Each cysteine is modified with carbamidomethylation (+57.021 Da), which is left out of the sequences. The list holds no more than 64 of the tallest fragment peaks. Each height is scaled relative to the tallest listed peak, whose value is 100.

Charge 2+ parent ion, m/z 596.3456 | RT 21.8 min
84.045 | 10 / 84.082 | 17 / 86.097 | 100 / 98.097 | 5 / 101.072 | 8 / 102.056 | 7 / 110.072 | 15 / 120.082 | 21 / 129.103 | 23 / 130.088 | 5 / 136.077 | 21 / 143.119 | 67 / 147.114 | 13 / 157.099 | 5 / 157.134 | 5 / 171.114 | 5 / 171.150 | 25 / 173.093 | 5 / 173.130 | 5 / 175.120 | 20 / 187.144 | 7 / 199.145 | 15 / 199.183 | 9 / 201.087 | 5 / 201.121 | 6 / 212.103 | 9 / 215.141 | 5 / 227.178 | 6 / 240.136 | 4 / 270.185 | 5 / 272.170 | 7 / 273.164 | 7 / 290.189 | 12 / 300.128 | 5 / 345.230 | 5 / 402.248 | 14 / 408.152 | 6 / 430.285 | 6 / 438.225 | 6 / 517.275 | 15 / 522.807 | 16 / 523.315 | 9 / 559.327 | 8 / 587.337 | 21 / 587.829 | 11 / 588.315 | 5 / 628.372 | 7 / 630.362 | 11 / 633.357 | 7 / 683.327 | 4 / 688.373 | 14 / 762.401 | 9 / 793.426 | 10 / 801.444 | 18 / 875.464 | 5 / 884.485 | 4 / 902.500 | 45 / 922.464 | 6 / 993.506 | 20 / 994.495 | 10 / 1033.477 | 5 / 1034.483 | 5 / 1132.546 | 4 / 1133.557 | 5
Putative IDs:
1. FK(+14.02)TIEEVVGR 90%
PTMs: methylation on K2; Molecular formula: C54H90N14O16; Calculated monoisotopic mass: 1190.6659 Da; Matched intensity: 53%; Bonds covered: 7 of 9; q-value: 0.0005; From protein: Aldehyde dehydrogenase, mitochondrial (ALDH2, P05091); Species: Homo sapiens; Neutral mass: 1190.677 Da; Order taken from the database: V7-G9
Peak labels: 84.045 immonium E-H2O, 86.097 immonium L/I, 102.056 immonium E, 120.082 immonium F, 129.103 VG-CO internal, 157.099 VG internal, 171.150 VV-CO internal, 175.120 y1+, 187.144 TI-CO internal, 199.145 VV internal, 215.141 TI internal, 272.170 b2-H2O+, 273.164 b2-NH3+, 290.189 b2+, 430.285 y4+, 522.807 y9++, 559.327 y5+, 587.337 p-H2O++, 587.829 p-NH3++, 633.357 b5+, 688.373 y6+, 762.401 b6+, 801.444 y7+, 884.485 y8-H2O+, 902.500 y8+

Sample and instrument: The specimen is from Homo sapiens. Experimental condition: material: kidney biopsy, formalin-fixed paraffin-embedded; clinical group: focal segmental glomerulosclerosis (children). enzyme=trypsin. Precursors were fragmented using HCD; instrument: Q Exactive HF.